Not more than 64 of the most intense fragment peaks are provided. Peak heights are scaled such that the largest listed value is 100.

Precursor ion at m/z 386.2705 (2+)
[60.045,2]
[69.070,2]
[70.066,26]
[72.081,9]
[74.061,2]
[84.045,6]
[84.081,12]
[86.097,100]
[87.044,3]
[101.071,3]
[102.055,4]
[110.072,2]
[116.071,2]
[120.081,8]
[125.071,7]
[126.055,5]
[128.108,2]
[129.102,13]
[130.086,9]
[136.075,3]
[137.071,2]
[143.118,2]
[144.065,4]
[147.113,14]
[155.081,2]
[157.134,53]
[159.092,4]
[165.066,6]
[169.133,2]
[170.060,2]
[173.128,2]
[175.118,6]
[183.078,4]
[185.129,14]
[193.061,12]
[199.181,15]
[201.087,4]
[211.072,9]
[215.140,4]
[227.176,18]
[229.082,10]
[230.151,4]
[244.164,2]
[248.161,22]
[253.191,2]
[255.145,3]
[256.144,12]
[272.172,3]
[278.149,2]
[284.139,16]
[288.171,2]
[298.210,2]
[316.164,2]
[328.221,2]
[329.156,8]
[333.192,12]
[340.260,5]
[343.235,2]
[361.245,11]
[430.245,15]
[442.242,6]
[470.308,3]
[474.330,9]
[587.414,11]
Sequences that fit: {"ALLLLTK": "50%", "AILILTK": "50%"}
Neutral mass: 770.526 Da
Explained peaks under the best match: 147.11 [y1]; 248.16 [y2]; 361.25 [y3]; 474.33 [y4]; 587.41 [y5]; 185.13 [b2]; 298.21 [b3]; 129.10 [y1-18]; 130.09 [y1-17]; 230.15 [y2-18]; 343.24 [y3-18]; 157.13 [a2]; 199.18 [int(LL-28)]; 215.14 [int(LT)]; 227.18 [int(LL)]; 328.22 [int(LLT)]; 340.26 [int(LLL)]; 74.06 [immonium T]; 84.08 [immonium K-17]; 86.10 [immonium L/I]

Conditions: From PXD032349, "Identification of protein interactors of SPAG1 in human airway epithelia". Organism(s): Homo sapiens. Proteolysis: trypsin. MS/MS on Q Exactive HF, fragmentation by HCD.